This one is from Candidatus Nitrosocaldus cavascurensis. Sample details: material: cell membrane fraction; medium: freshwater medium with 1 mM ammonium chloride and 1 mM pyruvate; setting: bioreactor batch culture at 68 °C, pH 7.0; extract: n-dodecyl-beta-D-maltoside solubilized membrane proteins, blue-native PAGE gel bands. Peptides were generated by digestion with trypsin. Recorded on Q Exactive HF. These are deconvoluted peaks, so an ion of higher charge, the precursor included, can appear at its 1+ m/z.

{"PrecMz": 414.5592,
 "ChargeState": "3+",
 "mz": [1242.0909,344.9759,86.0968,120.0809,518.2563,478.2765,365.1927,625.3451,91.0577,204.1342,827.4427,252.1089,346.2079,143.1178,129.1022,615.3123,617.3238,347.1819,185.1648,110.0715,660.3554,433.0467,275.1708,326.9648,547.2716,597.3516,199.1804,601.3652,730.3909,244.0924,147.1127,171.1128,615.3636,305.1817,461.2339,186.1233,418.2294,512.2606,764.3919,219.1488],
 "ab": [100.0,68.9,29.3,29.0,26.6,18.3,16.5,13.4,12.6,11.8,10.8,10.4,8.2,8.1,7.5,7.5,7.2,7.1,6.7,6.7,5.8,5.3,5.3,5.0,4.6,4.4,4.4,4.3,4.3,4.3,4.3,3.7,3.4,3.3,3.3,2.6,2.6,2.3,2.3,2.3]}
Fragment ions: 147.1127 y1 +K, 204.1342 y2 +G, 275.1708 y3 +A, 346.2079 y4 +A, 461.2339 y5 +D, 518.2563 y6 +G, 617.3238 y7 +V, 764.3919 y8 +F, 252.1089 b2 +HN, 365.1927 b3 +I, 478.2765 b4 +L, 625.3451 b5 +F, 129.1022 y1-H2O, 186.1233 y2-H2O, 347.1819 b3-H2O, 597.3516 a5, 244.0924 internal GDA, 86.0968 imm(L/I), 110.0715 imm(H), 120.0809 imm(F)
Top candidate: HNILFVGDAAGK
Match probability: 99%
Calculated monoisotopic mass: 1240.6564 Da | Mass error: -0.5 ppm | Bond coverage: 10 of 11 | Protein match: Putative electron-transfer flavoprotein /FAD-dependent / fixCX-like protein (fixC, A0A2K5AT32) | Precursor neutral mass: 1240.656 Da